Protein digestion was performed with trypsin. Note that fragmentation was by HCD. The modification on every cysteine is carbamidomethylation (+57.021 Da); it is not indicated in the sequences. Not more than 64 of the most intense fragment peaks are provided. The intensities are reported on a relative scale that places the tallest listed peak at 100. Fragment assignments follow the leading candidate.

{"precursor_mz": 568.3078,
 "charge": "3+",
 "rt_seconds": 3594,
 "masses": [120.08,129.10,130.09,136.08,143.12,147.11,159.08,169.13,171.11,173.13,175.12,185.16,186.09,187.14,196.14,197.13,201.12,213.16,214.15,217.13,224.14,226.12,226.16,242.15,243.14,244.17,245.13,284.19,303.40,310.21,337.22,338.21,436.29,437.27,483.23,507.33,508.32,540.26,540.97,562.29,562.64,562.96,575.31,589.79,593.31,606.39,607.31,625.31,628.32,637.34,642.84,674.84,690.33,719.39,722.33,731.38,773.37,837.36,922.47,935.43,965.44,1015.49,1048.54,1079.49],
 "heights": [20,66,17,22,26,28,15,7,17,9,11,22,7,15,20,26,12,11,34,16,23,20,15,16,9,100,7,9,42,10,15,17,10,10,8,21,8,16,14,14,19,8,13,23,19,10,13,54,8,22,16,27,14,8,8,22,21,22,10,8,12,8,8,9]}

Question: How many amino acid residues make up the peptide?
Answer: 15 residues.

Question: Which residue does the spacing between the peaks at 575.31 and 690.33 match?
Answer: The peaks are 115.02 apart, matching aspartate (D) with residue mass 115.03.

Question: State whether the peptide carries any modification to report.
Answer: Yes. To report: oxidation on M9.

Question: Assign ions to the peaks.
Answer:
- y1 +K, 147.11
- y2 +P, 244.17
- y5 +TTE, 575.31
- y6 +D, 690.33
- y7 +M[+15.9949], 837.36
- y8^2 +K, 483.23
- y9^2 +N, 540.26
- y10^2 +V, 589.79
- y11^2 +A, 625.31
- y12^2 +V, 674.84
- y13^2 +I, 731.38
- b2 +QL, 242.15
- y1-H2O, 129.10
- y1-NH3, 130.09
- y2-H2O, 226.16
- y7-CH4SO, 773.37
- y11-CH4SO^2, 593.31
- y12-CH4SO^2, 642.84
- b2-H2O, 224.14
- b3-H2O, 337.22
- b3-NH3, 338.21
- b4-H2O, 436.29
- b4-NH3, 437.27
- b5-H2O, 507.33
- b6-H2O, 606.39
- a2, 214.15
- prec-NH3^3, 562.64
- int VA-CO, 143.12
- int VA, 171.11
- int IV-CO, 185.16
- int IV, 213.16
- int NK, 243.14
- int IVA, 284.19

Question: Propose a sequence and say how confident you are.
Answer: QLIVAVNKM[+15.9949]DTTEPK, 0.99